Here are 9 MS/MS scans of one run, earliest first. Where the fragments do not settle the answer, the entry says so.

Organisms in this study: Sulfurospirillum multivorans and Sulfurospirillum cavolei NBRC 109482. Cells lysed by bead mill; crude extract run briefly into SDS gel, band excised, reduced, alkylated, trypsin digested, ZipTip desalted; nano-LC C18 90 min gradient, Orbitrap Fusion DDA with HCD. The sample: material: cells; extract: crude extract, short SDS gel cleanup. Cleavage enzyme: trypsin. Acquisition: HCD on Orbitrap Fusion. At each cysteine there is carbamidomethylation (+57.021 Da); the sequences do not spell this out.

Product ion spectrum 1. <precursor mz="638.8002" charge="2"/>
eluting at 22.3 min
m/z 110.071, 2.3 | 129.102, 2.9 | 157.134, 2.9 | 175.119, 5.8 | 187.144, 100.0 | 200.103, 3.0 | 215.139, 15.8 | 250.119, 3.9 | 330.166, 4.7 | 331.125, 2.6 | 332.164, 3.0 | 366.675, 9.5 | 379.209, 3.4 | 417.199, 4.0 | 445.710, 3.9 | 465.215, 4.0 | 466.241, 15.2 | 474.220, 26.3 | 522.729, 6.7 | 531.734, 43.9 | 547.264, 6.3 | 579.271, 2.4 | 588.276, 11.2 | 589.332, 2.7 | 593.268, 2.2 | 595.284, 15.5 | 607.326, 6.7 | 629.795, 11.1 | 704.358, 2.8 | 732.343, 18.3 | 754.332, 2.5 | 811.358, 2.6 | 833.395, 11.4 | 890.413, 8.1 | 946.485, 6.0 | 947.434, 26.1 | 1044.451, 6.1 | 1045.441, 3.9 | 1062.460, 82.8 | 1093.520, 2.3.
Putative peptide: TIDGGTHESGFR - 99%
Theoretical neutral mass: 1275.5844 Da | Cleavages seen: 10 of 11 | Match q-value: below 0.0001
Peak identities: y1 175.119, y3 379.209, y4 466.241, y5 595.284, y6 732.343, y6 2+ 366.675, y7 833.395, y7 2+ 417.199, y8 890.413, y8 2+ 445.710, y9 947.434, y9 2+ 474.220, y10 1062.460, y10 2+ 531.734, y11 2+ 588.276, b2 215.139, b3 330.166, b8 811.358, y9-H2O 2+ 465.215, y10-H2O 1044.451, y10-NH3 1045.441, y10-H2O 2+ 522.729, y11-H2O 2+ 579.271, a2 187.144, prec-H2O 2+ 629.795, internal DGGT 331.125, imm(H) 110.071
Likely co-fragmented peptide: ALM[Oxidation]IEDGEQKK (2+, m/z 639.32): b3 332.164, y5 589.332, y6 704.358, y8 946.485, y9 1093.520

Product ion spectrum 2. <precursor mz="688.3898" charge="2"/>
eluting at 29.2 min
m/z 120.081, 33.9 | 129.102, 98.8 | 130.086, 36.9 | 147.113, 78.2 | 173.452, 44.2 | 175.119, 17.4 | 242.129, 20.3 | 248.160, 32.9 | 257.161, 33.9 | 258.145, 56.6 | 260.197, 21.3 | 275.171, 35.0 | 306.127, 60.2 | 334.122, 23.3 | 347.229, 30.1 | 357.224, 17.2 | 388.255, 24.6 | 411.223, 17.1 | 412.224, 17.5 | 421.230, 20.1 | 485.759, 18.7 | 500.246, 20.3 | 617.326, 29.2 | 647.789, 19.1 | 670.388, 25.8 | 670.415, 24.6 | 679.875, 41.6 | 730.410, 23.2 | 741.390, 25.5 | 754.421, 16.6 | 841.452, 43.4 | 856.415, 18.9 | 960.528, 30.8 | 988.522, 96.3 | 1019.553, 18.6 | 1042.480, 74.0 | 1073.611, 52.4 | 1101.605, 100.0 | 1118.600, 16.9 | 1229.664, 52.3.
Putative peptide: VTRPTQASFLQK - 99%
Theoretical neutral mass: 1374.7619 Da | Cleavages seen: 6 of 11 | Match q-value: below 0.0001 | Protein: tRNA (guanine-N(7)-)-methyltransferase (trmB, A0AA86DXJ1)
Peak identities: y1 147.113, y2 275.171, y3 388.255, y9 1019.553, b3 357.224, b7 754.421, b8 841.452, b8 2+ 421.230, b9 988.522, b10 1101.605, b11 1229.664, y1-H2O 129.102, y1-NH3 130.086, y2-H2O 257.161, y2-NH3 258.145, b8-H2O 2+ 412.224, b9-H2O 2+ 485.759, a9 960.528, a10 1073.611, prec-NH3 2+ 679.875, imm(F) 120.081

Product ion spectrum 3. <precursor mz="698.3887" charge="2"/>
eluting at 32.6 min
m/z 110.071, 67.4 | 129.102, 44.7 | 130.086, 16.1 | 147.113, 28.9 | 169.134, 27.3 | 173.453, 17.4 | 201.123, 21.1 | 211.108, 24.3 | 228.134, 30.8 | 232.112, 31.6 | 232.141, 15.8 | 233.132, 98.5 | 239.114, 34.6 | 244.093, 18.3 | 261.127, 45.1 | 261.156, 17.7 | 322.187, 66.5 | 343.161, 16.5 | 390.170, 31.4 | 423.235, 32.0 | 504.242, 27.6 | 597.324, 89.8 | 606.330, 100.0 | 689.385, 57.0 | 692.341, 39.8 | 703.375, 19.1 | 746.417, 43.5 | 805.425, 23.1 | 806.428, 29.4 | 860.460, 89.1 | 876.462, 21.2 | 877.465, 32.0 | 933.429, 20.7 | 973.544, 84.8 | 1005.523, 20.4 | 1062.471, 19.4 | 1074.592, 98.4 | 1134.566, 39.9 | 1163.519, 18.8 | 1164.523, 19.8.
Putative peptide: LAHTLNGSSLAVGR - 99%
Theoretical neutral mass: 1394.7630 Da | Cleavages seen: 6 of 13 | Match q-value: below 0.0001 | Protein: Serine--tRNA ligase (serS, A0AA86DYW1)
Peak identities: y2 232.141, y8 746.417, y9 860.460, y10 973.544, y11 1074.592, y12 2+ 606.330, b3 322.187, b4 423.235, y12-H2O 2+ 597.324, internal SL 201.123, internal LN 228.134, internal HT 239.114, imm(H) 110.071
Likely co-fragmented peptide: M[Oxidation]IEQAISAQQMK (2+, m/z 697.35): y1 147.113, b2 261.127, b3 390.170, y6 692.341, y7 805.425, y8 876.462

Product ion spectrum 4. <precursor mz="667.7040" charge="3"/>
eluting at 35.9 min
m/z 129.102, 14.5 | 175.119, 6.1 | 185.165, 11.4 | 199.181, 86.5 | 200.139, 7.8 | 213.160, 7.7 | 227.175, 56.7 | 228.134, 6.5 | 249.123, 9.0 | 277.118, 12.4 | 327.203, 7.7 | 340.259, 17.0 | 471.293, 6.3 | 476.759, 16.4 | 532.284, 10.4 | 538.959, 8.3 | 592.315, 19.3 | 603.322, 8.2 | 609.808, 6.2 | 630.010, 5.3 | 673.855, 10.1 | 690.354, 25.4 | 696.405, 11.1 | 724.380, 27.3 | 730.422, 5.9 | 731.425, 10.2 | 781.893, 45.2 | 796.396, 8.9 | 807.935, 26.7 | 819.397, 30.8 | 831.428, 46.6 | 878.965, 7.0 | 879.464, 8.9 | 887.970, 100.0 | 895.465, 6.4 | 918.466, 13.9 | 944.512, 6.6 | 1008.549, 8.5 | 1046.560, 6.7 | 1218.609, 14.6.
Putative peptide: LILVDTKGDKVESANAATR - 99%
Theoretical neutral mass: 2000.0902 Da | Cleavages seen: 14 of 18 | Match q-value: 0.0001 | Protein: Branched-chain amino acid binding protein, LivJ-like (SMUL_2131, A0AA86AN70)
Peak identities: y1 175.119, y5 532.284, y6 603.322, y7 690.354, y8 819.397, y9 918.466, y10 1046.560, y12 1218.609, y12 2+ 609.808, y13 2+ 673.855, y14 2+ 724.380, y15 2+ 781.893, y16 2+ 831.428, y17 2+ 887.970, y17 3+ 592.315, y18 2+ 944.512, y18 3+ 630.010, b2 227.175, b3 340.259, y17-H2O 2+ 878.965, y17-NH3 2+ 879.464, a2 199.181, internal LV-CO 185.165, internal LV 213.160

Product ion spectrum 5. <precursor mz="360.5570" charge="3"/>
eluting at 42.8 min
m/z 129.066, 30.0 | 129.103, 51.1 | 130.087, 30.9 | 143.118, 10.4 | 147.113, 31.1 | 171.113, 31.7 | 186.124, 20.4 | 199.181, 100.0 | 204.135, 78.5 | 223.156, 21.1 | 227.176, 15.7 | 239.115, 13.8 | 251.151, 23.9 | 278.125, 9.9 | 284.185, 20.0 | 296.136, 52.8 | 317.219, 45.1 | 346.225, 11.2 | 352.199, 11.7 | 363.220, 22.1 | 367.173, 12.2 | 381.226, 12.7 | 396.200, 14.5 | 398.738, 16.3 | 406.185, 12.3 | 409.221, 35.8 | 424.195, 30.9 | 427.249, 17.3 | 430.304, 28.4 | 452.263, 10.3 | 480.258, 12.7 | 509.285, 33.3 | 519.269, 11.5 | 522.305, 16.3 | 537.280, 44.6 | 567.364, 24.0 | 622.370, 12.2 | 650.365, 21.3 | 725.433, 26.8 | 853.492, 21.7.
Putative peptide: ILGAGTHILGK - 99%
Theoretical neutral mass: 1078.6499 Da | Cleavages seen: 8 of 10 | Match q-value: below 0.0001
Peak identities: y1 147.113, y2 204.135, y3 317.219, y4 430.304, y5 567.364, y5 2+ 284.185, y7 725.433, y7 2+ 363.220, y8 2+ 398.738, y9 853.492, y9 2+ 427.249, b2 227.176, b7 650.365, y1-H2O 129.103, y1-NH3 130.087, y2-H2O 186.124, a2 199.181, a7 622.370, internal GA 129.066, internal LG-CO 143.118, internal LG 171.113, internal HI-CO 223.156, internal TH 239.115, internal HI 251.151, internal GTH-H2O 278.125, internal GTH 296.136, internal THI 352.199, internal AGTH 367.173, internal GTHI 409.221

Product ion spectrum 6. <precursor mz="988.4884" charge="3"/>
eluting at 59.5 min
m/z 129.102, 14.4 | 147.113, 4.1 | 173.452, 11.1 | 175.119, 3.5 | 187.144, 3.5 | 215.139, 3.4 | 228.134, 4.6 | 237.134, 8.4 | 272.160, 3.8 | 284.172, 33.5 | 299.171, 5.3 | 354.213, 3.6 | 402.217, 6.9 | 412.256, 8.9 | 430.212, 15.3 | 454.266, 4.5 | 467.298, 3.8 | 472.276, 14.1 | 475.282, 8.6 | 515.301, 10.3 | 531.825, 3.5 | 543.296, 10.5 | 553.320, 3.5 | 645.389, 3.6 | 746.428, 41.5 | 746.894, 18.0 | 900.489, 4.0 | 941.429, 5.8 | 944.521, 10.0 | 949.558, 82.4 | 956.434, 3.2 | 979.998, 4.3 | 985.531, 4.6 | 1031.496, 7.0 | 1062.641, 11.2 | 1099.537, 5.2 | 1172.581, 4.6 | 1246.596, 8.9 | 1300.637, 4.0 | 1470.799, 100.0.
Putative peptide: ITKEPISLEAPIGNEDDGKFGDFVEDK - 60%
Peak identities: y1 147.113, y8 956.434, y17 2+ 941.429, y23 2+ 1246.596, b2 215.139, b4 472.276, y1-H2O 129.102, b4-H2O 454.266, a2 187.144

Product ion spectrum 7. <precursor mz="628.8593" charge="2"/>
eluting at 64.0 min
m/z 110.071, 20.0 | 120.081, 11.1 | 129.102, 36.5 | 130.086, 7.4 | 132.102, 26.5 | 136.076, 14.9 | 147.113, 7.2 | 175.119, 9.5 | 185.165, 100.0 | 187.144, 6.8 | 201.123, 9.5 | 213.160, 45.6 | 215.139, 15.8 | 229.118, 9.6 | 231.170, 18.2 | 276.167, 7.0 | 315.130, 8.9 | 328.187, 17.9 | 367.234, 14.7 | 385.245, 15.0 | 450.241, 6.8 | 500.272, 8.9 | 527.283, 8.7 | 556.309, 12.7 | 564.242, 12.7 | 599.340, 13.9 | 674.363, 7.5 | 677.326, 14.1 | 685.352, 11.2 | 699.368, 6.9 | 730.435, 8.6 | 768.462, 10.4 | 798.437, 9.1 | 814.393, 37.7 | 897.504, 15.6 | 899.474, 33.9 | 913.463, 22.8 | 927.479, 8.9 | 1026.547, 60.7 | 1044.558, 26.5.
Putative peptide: VLDAQKLEEVL - 99%
Theoretical neutral mass: 1255.7024 Da | Cleavages seen: 7 of 10 | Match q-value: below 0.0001 | Protein: Transcriptional regulator (SMUL_0888, A0AA86AK14)
Peak identities: y1 132.102, y2 231.170, y6 730.435, y9 1044.558, b2 213.160, b3 328.187, b5 527.283, b7 768.462, b8 897.504, b9 1026.547, a2 185.165, internal LD-CO 201.123, internal LD 229.118, internal DAQ 315.130, internal KLEE 500.272
Likely co-fragmented peptide: RYDEIHPLKYEDSNEILKPQWAIER (5+, m/z 629.33): y1 175.119, b4 564.242, y5 674.363, b5 677.326, y7 899.474

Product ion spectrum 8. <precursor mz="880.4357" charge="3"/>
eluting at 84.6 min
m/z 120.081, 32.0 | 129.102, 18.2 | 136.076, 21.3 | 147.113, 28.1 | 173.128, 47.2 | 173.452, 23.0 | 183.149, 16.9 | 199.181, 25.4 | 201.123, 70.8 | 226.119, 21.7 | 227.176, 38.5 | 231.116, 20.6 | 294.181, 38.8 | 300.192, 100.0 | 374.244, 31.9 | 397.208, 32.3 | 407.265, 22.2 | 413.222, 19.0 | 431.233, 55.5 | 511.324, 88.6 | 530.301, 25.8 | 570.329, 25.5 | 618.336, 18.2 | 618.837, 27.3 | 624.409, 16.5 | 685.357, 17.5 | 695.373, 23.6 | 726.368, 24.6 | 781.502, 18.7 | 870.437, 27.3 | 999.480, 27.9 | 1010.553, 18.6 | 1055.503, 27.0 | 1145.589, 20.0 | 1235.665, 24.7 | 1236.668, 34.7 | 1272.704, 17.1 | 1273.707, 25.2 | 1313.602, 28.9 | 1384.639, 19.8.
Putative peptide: SLVMVPLGESLEAGEQENADYLFK - 99%
Theoretical neutral mass: 2638.2836 Da | Cleavages seen: 13 of 23 | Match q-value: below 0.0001 | Protein: Pyruvate-ferredoxin/flavodoxin oxidoreductase (por, A0AA86AQI5)
Peak identities: y1 147.113, y2 294.181, y3 407.265, y4 570.329, y5 685.357, y7 870.437, y8 999.480, y11 1313.602, y12 1384.639, y19 2+ 1055.503, b2 201.123, b3 300.192, b4 431.233, b5 530.301, y1-H2O 129.102, b4-H2O 413.222, a2 173.128, internal VM 231.116, internal PLGE 397.208, imm(F) 120.081, imm(Y) 136.076

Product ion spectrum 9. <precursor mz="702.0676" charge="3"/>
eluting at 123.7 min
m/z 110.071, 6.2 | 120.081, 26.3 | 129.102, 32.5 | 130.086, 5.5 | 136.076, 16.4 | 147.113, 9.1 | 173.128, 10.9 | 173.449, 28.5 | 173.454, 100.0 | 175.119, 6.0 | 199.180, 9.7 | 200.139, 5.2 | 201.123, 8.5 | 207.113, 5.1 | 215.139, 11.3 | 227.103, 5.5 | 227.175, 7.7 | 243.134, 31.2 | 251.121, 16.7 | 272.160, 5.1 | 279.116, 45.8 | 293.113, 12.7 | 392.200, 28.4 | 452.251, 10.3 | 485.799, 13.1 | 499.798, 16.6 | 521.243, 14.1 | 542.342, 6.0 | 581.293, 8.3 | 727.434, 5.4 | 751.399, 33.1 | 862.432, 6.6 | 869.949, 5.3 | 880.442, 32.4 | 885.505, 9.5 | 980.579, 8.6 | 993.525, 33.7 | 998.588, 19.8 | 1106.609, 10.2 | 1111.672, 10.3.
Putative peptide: KLDKEIASLILEGIESFAK - 99%
Theoretical neutral mass: 2103.1827 Da | Cleavages seen: 9 of 18 | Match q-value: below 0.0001 | Protein: RelE-like protein (SMUL_0633, A0AA86ALV5)
Peak identities: y1 147.113, y4 452.251, y5 581.293, y7 751.399, y8 880.442, y9 993.525, y10 1106.609, b6 727.434, b8 885.505, b9 998.588, b9 2+ 499.798, b10 1111.672, y1-H2O 129.102, y1-NH3 130.086, y2-H2O 200.139, y2-NH3 201.123, y8-H2O 862.432, b9-H2O 980.579, internal IAS 272.160, imm(F) 120.081